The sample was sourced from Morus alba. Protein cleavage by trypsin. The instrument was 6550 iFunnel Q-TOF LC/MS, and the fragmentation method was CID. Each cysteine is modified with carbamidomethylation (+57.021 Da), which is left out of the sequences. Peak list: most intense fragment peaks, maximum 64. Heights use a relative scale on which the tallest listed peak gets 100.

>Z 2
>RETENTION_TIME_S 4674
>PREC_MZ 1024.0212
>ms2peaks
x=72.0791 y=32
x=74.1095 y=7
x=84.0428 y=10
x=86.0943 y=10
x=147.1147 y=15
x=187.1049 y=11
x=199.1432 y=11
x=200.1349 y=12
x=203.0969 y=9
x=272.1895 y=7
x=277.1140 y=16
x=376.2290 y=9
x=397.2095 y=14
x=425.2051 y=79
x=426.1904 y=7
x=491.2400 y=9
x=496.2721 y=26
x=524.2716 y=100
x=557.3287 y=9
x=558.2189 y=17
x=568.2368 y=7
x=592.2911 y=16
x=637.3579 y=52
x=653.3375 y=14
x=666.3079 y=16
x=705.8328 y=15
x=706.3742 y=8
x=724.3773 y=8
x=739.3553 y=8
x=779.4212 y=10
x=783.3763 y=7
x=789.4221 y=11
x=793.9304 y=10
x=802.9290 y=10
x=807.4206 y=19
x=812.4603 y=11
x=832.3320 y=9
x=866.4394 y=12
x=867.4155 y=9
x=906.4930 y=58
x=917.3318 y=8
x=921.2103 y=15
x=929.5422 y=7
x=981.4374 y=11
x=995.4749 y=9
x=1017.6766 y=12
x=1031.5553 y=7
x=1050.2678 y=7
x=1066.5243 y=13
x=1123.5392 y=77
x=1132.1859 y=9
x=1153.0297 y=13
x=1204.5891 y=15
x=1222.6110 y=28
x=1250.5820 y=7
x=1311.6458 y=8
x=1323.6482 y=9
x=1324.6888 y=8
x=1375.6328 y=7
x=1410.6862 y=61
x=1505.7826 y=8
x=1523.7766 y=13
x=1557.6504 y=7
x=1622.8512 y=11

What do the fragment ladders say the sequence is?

The precursor at m/z 1024.0212, charge 2+, has a neutral mass of 2046.028 Da.

y ions in order from the C-terminus, measured from water plus a proton (19.018):
y1 147.1147: +128.0969 = K
y? 491.2400: +344.1253 = an unread stretch
y? 592.2911: +101.0511 = T
y? 739.3553: +147.0642 = F
y? 867.4155: +128.0602 = Q
y? 995.4749: +128.0594 = Q
y? 1066.5243: +71.0494 = A
y? 1123.5392: +57.0149 = G
y? 1222.6110: +99.0718 = V
y? 1323.6482: +101.0372 = T
y? 1410.6862: +87.0380 = S
y? 1523.7766: +113.0904 = L/I
y? 1622.8512: +99.0746 = V
From the end of the y ladder to the whole peptide (MH+): 424.18 = an unread stretch

Take a proton (1.007) as the start and read the b series from the N-terminus:
b? 425.2051: +424.1978 = an unread stretch
b? 524.2716: +99.0665 = V
b? 637.3579: +113.0863 = L/I
b? 724.3773: +87.0194 = S

These singly charged ions give only part of the sequence: [gap 424.1978]VLSTVGAQQFT[gap 344.1253]K. L = Leu or Ile.

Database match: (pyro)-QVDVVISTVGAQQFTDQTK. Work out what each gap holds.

(pyro)-QVDV accounts for the 424.1978 gap (calc. 424.196).
DQT accounts for the 344.1253 gap (calc. 344.133).
Whole peptide: calculated 2046.027 Da, measured 2046.028.

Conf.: 99%
Fragment assignments: 147.1147 y1+ | 491.2400 y4+ | 592.2911 y5+ | 739.3553 y6+ | 867.4155 y7+ | 995.4749 y8+ | 1066.5243 y9+ | 1123.5392 y10+ | 1222.6110 y11+ | 1323.6482 y12+ | 1410.6862 y13+ | 705.8328 y13++ | 1523.7766 y14+ | 1622.8512 y15+ | 425.2051 b4+ | 524.2716 b5+ | 637.3579 b6+ | 724.3773 b7+ | 1204.5891 y11-H2O+ | 653.3375 y12-H2O++ | 1505.7826 y14-H2O+ | 802.9290 y15-H2O++ | 706.3742 b7-H2O+ | 807.4206 b8-H2O+ | 906.4930 b9-H2O+ | 84.0428 a1+ | 397.2095 a4+ | 199.1432 internal VV | 72.0791 imm. V | 86.0943 imm. L/I